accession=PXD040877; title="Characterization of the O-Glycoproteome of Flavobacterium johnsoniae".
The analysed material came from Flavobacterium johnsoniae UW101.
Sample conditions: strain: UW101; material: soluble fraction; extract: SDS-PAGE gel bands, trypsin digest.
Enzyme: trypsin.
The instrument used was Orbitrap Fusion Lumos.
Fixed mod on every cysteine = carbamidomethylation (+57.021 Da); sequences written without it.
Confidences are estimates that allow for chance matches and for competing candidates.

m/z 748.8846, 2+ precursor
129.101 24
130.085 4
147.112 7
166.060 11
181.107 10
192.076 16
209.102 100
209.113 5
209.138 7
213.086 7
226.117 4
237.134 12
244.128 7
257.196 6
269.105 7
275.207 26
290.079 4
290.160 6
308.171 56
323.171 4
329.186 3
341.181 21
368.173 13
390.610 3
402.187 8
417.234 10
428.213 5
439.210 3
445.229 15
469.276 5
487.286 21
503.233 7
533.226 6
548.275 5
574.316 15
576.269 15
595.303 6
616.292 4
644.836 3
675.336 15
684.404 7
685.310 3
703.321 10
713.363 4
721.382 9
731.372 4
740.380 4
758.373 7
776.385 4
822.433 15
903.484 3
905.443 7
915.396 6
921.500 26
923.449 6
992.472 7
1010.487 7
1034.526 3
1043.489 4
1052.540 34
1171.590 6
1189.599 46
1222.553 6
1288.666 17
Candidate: AHVHMVTFSPDKK
Confidence: near certain, 99%
Molecular formula: C67H105N19O18S
Monoisotopic mass: 1495.7606 Da
Error: -4.0 ppm
Intensity explained: 85%
Bonds covered: 11 of 12
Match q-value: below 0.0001
Protein: 6-phosphogluconolactonase (Fjoh_2451, A5FH49)
Protein's organism: Flavobacterium johnsoniae
Measured neutral mass: 1495.755 Da
Residues the ladder does not order: P10-D11
Peak identities: 147.112 = y1 +K; 275.207 = y2 +K; 487.286 = y4 +PD; 574.316 = y5 +S; 721.382 = y6 +F; 822.433 = y7 +T; 921.500 = y8 +V; 1052.540 = y9 +M; 1189.599 = y10 +H; 595.303 = y10^2; 1288.666 = y11 +V; 644.836 = y11^2; 713.363 = y12^2 +H; 209.102 = b2 +AH; 308.171 = b3 +V; 445.229 = b4 +H; 576.269 = b5 +M; 675.336 = b6 +V; 776.385 = b7 +T; 923.449 = b8 +F; 1010.487 = b9 +S; 1222.553 = b11 +PD; 129.101 = y1-H2O; 130.085 = y1-NH3; 257.196 = y2-H2O; 469.276 = y4-H2O; 903.484 = y8-H2O; 1034.526 = y9-H2O; 1171.590 = y10-H2O; 290.160 = b3-H2O; 758.373 = b7-H2O; 905.443 = b8-H2O; 992.472 = b9-H2O; 181.107 = a2; 417.234 = a4; 548.275 = a5; 209.138 = internal-HV-CO; 213.086 = internal-PD; 237.134 = internal-HV; 244.128 = internal-DK; 269.105 = internal-HM; 341.181 = internal-PDK; 368.173 = internal-VHM; 428.213 = internal-SPDK